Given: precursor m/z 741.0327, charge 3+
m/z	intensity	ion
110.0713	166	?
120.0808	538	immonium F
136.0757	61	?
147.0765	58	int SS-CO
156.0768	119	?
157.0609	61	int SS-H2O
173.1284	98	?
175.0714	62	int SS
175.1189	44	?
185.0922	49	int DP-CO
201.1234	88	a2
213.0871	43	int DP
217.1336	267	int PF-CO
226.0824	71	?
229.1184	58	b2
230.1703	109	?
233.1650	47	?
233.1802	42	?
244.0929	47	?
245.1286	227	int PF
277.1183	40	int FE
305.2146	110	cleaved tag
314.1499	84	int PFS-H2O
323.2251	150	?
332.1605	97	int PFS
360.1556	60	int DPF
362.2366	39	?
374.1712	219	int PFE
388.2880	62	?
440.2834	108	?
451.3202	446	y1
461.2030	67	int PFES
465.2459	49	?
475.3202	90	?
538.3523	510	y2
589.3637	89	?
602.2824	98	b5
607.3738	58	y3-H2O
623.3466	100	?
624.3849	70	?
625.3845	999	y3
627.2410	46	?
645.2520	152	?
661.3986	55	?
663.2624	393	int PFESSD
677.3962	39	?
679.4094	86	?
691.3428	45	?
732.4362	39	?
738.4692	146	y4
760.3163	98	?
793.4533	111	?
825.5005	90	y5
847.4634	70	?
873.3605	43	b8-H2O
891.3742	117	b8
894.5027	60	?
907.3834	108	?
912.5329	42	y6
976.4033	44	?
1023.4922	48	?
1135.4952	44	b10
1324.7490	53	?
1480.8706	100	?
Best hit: LDPFESSDPFSSSSISSK[TMTpro]
Reliability: 0.99
Modified residues: a TMTpro tag on K18 | Molecular formula: C91[13C]7H150N20[15N]2O36 | From protein: Epidermal growth factor receptor substrate 15-like 1 (Eps15l1, A0A8I6A726) | Observed mass: 2220.076 Da | Order taken from the database: L1-D2, P3-E5, S6-D8, P9-F10

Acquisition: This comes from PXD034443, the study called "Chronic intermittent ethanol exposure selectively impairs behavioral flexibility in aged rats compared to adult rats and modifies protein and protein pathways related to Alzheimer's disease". organism=Rattus norvegicus. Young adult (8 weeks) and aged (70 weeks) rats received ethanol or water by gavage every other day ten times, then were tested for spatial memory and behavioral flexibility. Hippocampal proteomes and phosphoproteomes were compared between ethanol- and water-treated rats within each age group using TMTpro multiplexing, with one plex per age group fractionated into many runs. Conditions of this sample: material: hippocampus; time: young adult (8 weeks old at start); tmt mix: ethanol gavage and water gavage rats; fraction: 17. Enzymatic digestion was performed using trypsin. Measurements were performed with Q Exactive HF as the instrument.